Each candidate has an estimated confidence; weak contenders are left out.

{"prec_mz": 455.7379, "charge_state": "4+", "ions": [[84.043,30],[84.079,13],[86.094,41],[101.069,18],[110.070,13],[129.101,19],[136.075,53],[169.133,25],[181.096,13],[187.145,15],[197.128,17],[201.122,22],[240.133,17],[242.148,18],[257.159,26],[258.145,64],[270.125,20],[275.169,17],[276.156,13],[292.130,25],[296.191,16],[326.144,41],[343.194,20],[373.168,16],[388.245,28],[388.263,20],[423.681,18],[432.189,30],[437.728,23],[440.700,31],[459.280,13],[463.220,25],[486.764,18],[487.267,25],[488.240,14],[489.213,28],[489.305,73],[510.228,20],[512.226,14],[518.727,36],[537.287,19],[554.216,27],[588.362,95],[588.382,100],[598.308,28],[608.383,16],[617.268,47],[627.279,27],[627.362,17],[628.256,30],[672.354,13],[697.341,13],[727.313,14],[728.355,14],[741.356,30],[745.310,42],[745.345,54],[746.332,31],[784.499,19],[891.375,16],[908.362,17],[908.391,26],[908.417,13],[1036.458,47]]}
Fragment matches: 275.169: y2 +QK, 489.305: y4 +TL, 588.362: y5 +V, 784.499: y7 +PV, 326.144: b3 +STH, 489.213: b4 +Y, 617.268: b5 +Q, 373.168: b6++ +Q, 908.391: b7 +Y, 1036.458: b8 +Q, 518.727: b8++, 129.101: y1-H2O, 257.159: y2-H2O, 258.145: y2-NH3, 727.313: b6-H2O, 891.375: b7-NH3, 86.094: imm L/I, 110.070: imm H, 136.075: imm Y
First choice: STHYQQYQPVVTLQK (prob. 99%)
Elemental formula: C82H126N22O25
Monoisotopic mass: 1818.9264 Da
Bond coverage: 9 of 14
Protein match: Cell migration-inducing and hyaluronan-binding protein (CEMIP, Q8WUJ3)

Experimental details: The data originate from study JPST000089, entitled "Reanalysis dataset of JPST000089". Source species: Homo sapiens. The sample: strain: TIG-120; material: dermal fibroblast cells. The proteins were cleaved with trypsin. MS used: TripleTOF 5600.